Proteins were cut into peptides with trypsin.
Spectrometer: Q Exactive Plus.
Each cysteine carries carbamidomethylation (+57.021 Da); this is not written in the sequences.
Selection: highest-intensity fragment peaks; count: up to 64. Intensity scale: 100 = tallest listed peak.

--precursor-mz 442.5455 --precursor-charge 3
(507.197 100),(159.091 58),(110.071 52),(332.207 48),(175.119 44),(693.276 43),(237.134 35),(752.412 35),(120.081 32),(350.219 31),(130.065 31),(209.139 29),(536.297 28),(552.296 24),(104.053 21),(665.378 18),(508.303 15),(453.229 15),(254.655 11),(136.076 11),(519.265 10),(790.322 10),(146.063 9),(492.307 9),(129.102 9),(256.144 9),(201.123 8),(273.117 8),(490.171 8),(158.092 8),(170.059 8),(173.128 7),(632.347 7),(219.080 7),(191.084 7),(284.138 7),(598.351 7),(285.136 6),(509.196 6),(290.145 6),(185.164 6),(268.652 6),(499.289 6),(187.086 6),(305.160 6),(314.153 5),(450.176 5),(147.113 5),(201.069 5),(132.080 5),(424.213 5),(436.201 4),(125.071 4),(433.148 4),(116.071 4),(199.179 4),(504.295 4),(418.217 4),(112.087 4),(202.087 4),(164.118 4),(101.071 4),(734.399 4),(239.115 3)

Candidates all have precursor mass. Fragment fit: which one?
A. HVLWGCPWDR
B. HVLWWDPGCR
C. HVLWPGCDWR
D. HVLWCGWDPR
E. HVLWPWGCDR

HVLWPWGCDR, choice E.

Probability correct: 99%
Fragment assignments:
  175.119 y1
  290.145 y2
  450.176 y3
  507.197 y4
  693.276 y5
  790.322 y6
  237.134 b2
  350.219 b3
  536.297 b4
  268.652 b4 2+
  158.092 y1-NH3
  273.117 y2-NH3
  433.148 y3-NH3
  490.171 y4-NH3
  332.207 b3-H2O
  209.139 a2
  508.303 a4
  256.144 int WP-CO
  284.138 int WP
  110.071 H immonium
  112.087 R-NH3 immonium
  159.091 W immonium